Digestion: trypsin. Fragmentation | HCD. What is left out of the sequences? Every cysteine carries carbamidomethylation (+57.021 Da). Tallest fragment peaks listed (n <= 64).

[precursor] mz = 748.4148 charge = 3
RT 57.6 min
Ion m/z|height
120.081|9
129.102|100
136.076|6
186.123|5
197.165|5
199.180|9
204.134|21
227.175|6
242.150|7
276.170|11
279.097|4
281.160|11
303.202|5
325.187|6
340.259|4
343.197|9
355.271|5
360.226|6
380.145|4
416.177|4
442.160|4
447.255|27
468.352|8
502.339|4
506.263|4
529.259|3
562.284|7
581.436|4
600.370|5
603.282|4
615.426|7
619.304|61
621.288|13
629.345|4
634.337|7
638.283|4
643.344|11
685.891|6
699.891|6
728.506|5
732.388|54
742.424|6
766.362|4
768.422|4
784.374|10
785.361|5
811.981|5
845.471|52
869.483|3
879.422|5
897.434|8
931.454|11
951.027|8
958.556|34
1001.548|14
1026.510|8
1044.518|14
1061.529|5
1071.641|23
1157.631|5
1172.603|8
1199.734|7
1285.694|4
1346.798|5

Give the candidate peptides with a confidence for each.
1. [+42.0106]-AKTYDYLFKLLLIGDSGVGK: very strong, 99%

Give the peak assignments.
- imm F, 120.081
- y1-H2O, 129.102
- imm Y, 136.076
- y2-H2O, 186.123
- int(LL-CO), 199.180
- y2, 204.134
- int(LL), 227.175
- b2, 242.150
- int(FK), 276.170
- int(YD), 279.097
- y3, 303.202
- b3-H2O, 325.187
- int(LLL), 340.259
- b3, 343.197
- int(KLL), 355.271
- y4, 360.226
- int(TYD), 380.145
- int(YDY), 442.160
- y5, 447.255
- int(KLLL), 468.352
- int(LFKL), 502.339
- b4, 506.263
- y6, 562.284
- y12²⁺, 600.370
- b5-H2O, 603.282
- y7, 619.304
- b5, 621.288
- b10-H2O²⁺, 634.337
- b10²⁺, 643.344
- b11²⁺, 699.891
- y8, 732.388
- y15²⁺, 811.981
- y9, 845.471
- b7-H2O, 879.422
- b7, 897.434
- y17²⁺, 951.027
- y10, 958.556
- y18²⁺, 1001.548
- y11, 1071.641
- b9, 1172.603
- y12, 1199.734
- b10, 1285.694
- y13, 1346.798

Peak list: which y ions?
y2, y3, y4, y5, y6, y7, y8, y9, y10, y11, y12, y13, y15, y17 and y18.

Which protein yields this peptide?
Ras-related protein Rab-8A (RAB8A, P61006), residues 2 to 21 (not unique: other genes encoding it, 1).

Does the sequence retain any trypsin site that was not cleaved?
2: after K2 and K9.

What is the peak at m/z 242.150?
m/z 242.150: b2, the first 2 residues (AK), charge 1+.